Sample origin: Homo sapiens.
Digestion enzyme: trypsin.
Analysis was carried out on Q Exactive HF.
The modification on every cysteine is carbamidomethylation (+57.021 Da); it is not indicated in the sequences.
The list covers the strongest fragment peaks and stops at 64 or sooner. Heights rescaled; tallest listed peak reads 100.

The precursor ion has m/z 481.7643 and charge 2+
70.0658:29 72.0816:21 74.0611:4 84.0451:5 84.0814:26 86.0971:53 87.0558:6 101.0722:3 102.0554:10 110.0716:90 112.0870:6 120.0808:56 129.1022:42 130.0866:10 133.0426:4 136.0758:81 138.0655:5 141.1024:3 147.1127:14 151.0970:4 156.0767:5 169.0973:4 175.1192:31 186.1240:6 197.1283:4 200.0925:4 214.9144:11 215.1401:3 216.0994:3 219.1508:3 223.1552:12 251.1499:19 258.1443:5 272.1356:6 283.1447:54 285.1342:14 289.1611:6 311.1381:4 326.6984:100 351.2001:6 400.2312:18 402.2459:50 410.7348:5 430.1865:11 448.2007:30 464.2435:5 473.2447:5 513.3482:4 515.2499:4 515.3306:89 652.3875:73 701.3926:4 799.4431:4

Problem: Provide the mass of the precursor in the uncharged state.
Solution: Computed: 961.514 Da. Method: (m/z − 1.00728) × 2.

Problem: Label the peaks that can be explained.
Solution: y(1) +R at 175.12; y(2) +N at 289.16; y(3) +I at 402.25; y(4) +L at 515.33; y(5) +H at 652.39; y(5) 2+ at 326.70; y(6) 2+ +F at 400.23; b(2) +YF at 311.14; b(3) +H at 448.20; y(2)-NH3 at 272.14; b(3)-H2O at 430.19; a(2) at 283.14; parent-NH3 2+ at 473.24; int(HL-CO) at 223.16; int(HL) at 251.15; int(FH) at 285.13; imm. L/I at 86.10; imm. N at 87.06; imm. H at 110.07; imm. R-NH3 at 112.09; imm. F at 120.08; imm. Y at 136.08

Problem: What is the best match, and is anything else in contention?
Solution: YFHLINR (very high)

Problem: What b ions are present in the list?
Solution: b2 and b3.